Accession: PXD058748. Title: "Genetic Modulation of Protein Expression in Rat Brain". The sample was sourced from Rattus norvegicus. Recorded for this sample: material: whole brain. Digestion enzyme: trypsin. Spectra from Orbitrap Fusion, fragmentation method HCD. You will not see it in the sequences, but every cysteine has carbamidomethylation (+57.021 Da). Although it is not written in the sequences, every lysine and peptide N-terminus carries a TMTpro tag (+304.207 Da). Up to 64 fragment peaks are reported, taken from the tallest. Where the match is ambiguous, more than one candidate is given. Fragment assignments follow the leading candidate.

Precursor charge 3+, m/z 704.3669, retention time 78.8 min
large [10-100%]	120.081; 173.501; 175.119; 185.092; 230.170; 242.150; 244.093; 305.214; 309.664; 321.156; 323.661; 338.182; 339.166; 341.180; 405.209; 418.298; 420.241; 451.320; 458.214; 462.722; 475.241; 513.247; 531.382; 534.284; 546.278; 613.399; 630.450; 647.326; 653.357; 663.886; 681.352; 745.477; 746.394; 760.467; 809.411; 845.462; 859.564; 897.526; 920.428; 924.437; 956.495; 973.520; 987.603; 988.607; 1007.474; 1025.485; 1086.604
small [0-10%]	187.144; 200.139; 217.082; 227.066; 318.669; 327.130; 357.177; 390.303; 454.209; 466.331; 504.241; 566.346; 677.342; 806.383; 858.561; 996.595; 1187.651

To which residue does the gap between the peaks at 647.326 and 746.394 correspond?
Peak-to-peak difference 99.068; matches valine (V), residue mass 99.068.

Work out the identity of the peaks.
175.119  y1 +R
338.182  y2 +Y
475.241  y3 +H
546.278  y4 +A
647.326  y5 +T
746.394  y6 +V
845.462  y7 +V
973.520  y8 +Q
1086.604  y9 +L
1187.651  y10 +T
420.241  b1 +D
534.284  b2 +N
681.352  b3 +F
809.411  b4 +Q
924.437  b5 +D
1025.485  b6 +T
321.156  y2-17
458.214  y3-17
956.495  y8-17
1007.474  b6-18
653.357  a3
217.082  int. DT
242.150  int. LQ
244.093  int. QD
120.081  immonium F
305.214  tag ion

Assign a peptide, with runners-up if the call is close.
DNFQDTLQVVTAHYR
How sure: 99%

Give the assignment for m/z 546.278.
m/z 546.278, ion y4, the last 4 residues (AHYR), charge 1+.

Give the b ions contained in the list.
b1, b2, b3, b4, b5 and b6.